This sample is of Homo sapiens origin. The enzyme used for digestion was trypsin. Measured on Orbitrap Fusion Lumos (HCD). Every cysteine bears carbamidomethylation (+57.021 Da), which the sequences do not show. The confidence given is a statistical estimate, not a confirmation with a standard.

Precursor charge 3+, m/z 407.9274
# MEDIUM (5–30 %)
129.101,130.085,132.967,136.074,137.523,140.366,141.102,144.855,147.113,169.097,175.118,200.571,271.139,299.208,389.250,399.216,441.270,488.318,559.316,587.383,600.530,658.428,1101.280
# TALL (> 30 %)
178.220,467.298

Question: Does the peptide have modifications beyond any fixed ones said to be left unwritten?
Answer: Yes, specifically a diglycine remnant of ubiquitin on K10.

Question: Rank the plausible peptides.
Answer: KVAPAPAVVK[GG]K
Assignment confidence: 0.99
Competing matches: none close

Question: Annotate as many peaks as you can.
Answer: 129.101 -> y1-H2O, 130.085 -> y1-NH3, 141.102 -> b3-H2O^2+, 147.113 -> y1, 299.208 -> b3, 389.250 -> y2, 467.298 -> b5, 488.318 -> y3, 587.383 -> y4, 658.428 -> y5

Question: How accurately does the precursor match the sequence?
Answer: Taking 407.9274 as the calculated m/z, the error equals -0.1 ppm.

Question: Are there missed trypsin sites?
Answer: Missed cleavage count: 1; located after K1.